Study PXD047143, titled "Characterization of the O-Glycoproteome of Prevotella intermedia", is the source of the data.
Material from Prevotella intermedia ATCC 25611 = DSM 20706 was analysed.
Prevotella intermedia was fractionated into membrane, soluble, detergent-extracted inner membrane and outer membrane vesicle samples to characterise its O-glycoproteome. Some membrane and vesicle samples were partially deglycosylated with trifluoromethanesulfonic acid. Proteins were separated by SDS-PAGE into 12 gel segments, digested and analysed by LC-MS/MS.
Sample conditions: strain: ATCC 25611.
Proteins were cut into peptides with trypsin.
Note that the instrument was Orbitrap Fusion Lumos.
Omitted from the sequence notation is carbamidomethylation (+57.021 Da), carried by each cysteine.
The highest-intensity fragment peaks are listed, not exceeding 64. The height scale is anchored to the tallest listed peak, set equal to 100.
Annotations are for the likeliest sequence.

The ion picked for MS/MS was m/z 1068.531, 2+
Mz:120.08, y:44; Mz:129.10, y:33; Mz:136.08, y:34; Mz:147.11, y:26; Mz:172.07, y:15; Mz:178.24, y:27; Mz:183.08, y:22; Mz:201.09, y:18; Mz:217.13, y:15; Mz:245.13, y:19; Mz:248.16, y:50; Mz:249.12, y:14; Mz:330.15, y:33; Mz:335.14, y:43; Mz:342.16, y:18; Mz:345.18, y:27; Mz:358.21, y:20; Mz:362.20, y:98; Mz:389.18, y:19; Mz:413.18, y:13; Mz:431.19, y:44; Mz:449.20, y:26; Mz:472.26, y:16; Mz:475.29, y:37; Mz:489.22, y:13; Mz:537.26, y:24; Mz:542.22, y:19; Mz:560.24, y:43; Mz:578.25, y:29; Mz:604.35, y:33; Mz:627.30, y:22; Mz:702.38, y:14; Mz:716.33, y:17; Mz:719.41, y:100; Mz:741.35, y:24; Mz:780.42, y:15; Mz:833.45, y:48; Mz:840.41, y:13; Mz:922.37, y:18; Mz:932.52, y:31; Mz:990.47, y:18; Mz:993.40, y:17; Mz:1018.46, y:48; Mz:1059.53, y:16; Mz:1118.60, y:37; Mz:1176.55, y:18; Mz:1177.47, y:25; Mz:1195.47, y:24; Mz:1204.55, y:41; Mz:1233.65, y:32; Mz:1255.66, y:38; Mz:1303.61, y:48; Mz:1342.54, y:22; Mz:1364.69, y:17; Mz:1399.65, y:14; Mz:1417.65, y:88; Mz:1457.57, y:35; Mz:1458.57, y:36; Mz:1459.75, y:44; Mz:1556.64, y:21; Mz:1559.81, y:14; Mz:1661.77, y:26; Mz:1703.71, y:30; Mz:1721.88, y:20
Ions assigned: y(1) +K (147.11); y(2) +T (248.16); y(3) +N (362.20); y(4) +I (475.29); y(6) +PF (719.41); y(7) +N (833.45); y(8) +V (932.52); y(9) +W (1118.60); y(10) +H (1255.66); y(12) +GF (1459.75); b(2) +[Acetyl]-GT (201.09); b(4) +FT (449.20); b(5) +E (578.25); b(9) (1018.46); b(10) +W (1204.55); b(11) +V (1303.61); b(12) +N (1417.65); b(14) +PF (1661.77); y(1)-H2O (129.10); y(3)-NH3 (345.18); y(5)-H2O (604.35); y(6)-NH3 (702.38); b(2)-H2O (183.08); b(3)-H2O (330.15); b(4)-H2O (431.19); b(5)-H2O (560.24); b(7)-H2O (716.33); b(12)-H2O (1399.65); a(9) (990.47); a(10) (1176.55); parent-H2O^2 (1059.53); int. PF-CO (217.13); int. PF (245.13); int. TF (249.12); int. GFH (342.16); int. PFI (358.21); int. NPFI (472.26); int. HWVN (537.26); Imm-F (120.08)
Likeliest peptide: [Acetyl]-GTFTEVGFHWVNPFINTK (likely)
Measured neutral mass: 2135.047 Da